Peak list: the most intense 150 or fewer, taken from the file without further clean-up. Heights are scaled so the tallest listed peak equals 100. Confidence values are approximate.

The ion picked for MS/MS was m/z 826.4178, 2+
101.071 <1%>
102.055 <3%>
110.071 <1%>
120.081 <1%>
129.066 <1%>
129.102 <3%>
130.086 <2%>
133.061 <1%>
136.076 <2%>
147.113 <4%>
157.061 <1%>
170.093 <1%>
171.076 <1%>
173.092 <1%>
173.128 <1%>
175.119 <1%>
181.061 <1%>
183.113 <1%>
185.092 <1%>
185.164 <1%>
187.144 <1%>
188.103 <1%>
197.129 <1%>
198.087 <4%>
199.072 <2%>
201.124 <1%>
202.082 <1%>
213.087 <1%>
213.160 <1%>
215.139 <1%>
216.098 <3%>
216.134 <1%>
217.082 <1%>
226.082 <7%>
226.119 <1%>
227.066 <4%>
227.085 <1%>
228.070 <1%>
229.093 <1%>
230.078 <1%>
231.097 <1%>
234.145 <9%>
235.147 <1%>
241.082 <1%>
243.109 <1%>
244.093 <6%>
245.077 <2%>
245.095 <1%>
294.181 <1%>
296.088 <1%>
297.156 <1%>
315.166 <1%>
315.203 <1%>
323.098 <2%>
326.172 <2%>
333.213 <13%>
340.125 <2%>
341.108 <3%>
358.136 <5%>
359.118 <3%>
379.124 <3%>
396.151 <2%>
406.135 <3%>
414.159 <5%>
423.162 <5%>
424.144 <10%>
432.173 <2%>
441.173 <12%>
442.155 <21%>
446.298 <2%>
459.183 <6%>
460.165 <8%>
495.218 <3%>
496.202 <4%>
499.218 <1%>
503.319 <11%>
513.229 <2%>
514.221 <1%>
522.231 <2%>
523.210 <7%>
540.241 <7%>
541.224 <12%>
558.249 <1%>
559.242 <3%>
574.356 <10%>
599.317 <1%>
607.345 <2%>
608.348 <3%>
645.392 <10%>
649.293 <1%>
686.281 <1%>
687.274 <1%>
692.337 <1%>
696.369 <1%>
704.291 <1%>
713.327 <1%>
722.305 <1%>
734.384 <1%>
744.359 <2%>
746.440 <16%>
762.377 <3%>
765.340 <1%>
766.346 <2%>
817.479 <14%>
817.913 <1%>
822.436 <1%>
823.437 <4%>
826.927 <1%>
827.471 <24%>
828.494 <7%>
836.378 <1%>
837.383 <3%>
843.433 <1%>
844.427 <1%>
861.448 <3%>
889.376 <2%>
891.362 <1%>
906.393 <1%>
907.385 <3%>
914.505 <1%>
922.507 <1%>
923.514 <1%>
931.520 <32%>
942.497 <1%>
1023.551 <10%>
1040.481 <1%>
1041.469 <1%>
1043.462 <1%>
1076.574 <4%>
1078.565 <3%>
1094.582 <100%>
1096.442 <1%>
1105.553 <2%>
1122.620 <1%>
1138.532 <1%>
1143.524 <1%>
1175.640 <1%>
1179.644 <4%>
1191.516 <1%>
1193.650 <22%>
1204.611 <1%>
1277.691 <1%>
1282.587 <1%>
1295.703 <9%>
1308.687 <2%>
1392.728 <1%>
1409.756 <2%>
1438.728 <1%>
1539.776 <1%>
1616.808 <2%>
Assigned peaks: 147.113 = y1, 234.145 = y2, 333.213 = y3, 446.298 = y4, 503.319 = y5, 574.356 = y6, 645.392 = y7, 746.440 = y8, 817.479 = y9, 931.520 = y10, 1094.582 = y11, 1193.650 = y12, 244.093 = b2, 358.136 = b3, 459.183 = b4, 558.249 = b5, 906.393 = b8, 129.102 = y1-H2O, 130.086 = y1-NH3, 216.134 = y2-H2O, 315.203 = y3-H2O, 1076.574 = y11-H2O, 1175.640 = y12-H2O, 226.082 = b2-H2O, 227.066 = b2-NH3, 340.125 = b3-H2O, 341.108 = b3-NH3, 441.173 = b4-H2O, 442.155 = b4-NH3, 540.241 = b5-H2O, 541.224 = b5-NH3, 704.291 = b6-NH3, 889.376 = b8-NH3, 102.055 = a1, 216.098 = a2, 101.071 = int(AG-CO), 129.066 = int(AG), 173.092 = int(AT), 173.128 = int(TV-CO), 183.113 = int(TV-H2O), 185.164 = int(IV-CO), 201.124 = int(TV), 213.160 = int(IV), 229.093 = int(NN), 297.156 = int(NTV-H2O), 315.166 = int(NTV), 136.076 = immonium Y, 227.085 = b2-H2O M+1, 228.070 = b2-NH3 M+1, 235.147 = y2 M+1, 245.095 = b2 M+1
Likeliest peptide: [Acetyl]-SNNTVYNATAAGIVSK - 0.75; or something unlisted - 0.25
Observed mass: 1650.821 Da

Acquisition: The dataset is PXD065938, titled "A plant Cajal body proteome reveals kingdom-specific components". The sample under study is from Nicotiana benthamiana. Sample conditions: material: leaf nuclear fractions and isolated Cajal bodies; extract: fluorescence-activated sorted nuclei and particles, crosslink reversed; method: label-free, Orbitrap Exploris 480, top20 HCD; pooled peak list. Protease: trypsin. Note that fragments of known charge are reported as if singly charged.